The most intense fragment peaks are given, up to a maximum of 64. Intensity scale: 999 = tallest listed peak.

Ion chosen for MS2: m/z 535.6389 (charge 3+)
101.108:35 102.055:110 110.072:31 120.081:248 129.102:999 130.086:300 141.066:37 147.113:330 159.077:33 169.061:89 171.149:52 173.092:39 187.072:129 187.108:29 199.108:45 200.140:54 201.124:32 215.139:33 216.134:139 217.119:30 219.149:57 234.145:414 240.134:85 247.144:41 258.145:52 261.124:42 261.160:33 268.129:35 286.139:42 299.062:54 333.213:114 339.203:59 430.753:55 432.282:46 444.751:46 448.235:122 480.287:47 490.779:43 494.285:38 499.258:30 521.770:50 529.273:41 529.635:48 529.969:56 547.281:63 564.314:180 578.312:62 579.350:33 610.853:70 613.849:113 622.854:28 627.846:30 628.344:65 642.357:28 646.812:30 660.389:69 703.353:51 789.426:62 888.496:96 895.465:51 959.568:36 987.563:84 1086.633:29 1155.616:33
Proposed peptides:
#1 EGVVKREDLFVVSK (secure)
Modified residues: none; Precursor mass error: +0.9 ppm; Share of listed intensity explained: 70%; Cleavages seen: 8 of 13; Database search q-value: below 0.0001; From protein: 1,5-anhydro-D-fructose reductase (Akr1e2, Q9DCT1); Position in protein: 56-69; Organism: Mus musculus; Precursor neutral mass: 1603.895 Da
Assignments:
101.108 35 immonium K
102.055 110 a1
110.072 31 none
120.081 248 immonium F
129.102 999 y1-H2O
130.086 300 y1-NH3
141.066 37 none
147.113 330 y1
159.077 33 a2
169.061 89 b2-H2O
171.149 52 none
173.092 39 none
187.072 129 b2
187.108 29 internal VS
199.108 45 none
200.140 54 none
201.124 32 none
215.139 33 none
216.134 139 y2-H2O
217.119 30 y2-NH3
219.149 57 internal FV-CO
234.145 414 y2
240.134 85 none
247.144 41 internal FV
258.145 52 a3
261.124 42 none
261.160 33 internal LF
268.129 35 b3-H2O
286.139 42 b3
299.062 54 none
333.213 114 y3
339.203 59 none
430.753 55 none
432.282 46 y4
444.751 46 none
448.235 122 b8-H2O^2+
480.287 47 none
490.779 43 none
494.285 38 none
499.258 30 none
521.770 50 none
529.273 41 internal KRED
529.635 48 p-H2O^3+
529.969 56 p-H2O^3+ M+1
547.281 63 none
564.314 180 none
578.312 62 b10-H2O^2+
579.350 33 y5
610.853 70 y10^2+
613.849 113 none
622.854 28 none
627.846 30 b11-H2O^2+
628.344 65 b11-NH3^2+
642.357 28 none
646.812 30 none
660.389 69 y11^2+
703.353 51 none
789.426 62 none
888.496 96 none
895.465 51 b8-H2O
959.568 36 none
987.563 84 none
1086.633 29 none
1155.616 33 b10-H2O

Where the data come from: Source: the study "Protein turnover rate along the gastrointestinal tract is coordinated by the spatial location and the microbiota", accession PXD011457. The sample is from Mus musculus. Sample details: fraction: SAX fraction pH 11. Enzymatic digestion was performed using trypsin. Frag. method: HCD.